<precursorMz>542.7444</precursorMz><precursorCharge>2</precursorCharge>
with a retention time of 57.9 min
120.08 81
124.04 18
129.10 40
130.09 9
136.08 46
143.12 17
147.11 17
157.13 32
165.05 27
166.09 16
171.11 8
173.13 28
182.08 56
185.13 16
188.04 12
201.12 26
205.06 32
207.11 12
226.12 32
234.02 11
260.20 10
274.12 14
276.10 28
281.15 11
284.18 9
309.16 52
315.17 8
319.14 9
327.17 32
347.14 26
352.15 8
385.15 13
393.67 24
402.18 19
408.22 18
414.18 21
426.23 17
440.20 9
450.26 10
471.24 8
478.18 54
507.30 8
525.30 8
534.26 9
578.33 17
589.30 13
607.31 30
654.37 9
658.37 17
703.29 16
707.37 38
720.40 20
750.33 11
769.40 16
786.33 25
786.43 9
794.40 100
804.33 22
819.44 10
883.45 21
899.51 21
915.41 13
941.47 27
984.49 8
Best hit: GM[Oxidation]AAMPQTVY, probability 99%
Modified residues: oxidation on M2
Precursor error: +1.2 ppm
Intensity explained: 35%
Protein: Stromal membrane-associated protein 2 (SMAP2, Q8WU79)
Protein positions: 365-374
Stretches of unproven order: G1-M2, P6-Q7
Fragment annotation: 136.08 -> imm Y, 182.08 -> y1, 205.06 -> b2, 276.10 -> b3, 281.15 -> y2, 309.16 -> internal-PQT-H2O, 319.14 -> a4, 327.17 -> internal-PQT, 347.14 -> b4, 414.18 -> b5-CH4SO, 426.23 -> internal-PQTV, 478.18 -> b5, 589.30 -> y5-H2O, 607.31 -> y5, 703.29 -> b7, 786.33 -> b8-H2O, 804.33 -> b8

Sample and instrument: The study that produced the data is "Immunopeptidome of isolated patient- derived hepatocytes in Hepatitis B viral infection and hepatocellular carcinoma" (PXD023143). Organism of origin: Homo sapiens. Sample details: extract: HLA-I bound peptides (immunoprecipitation). Proteolytic digestion was not part of the sample preparation. Acquisition details: instrument Orbitrap Fusion Lumos, fragmentation HCD.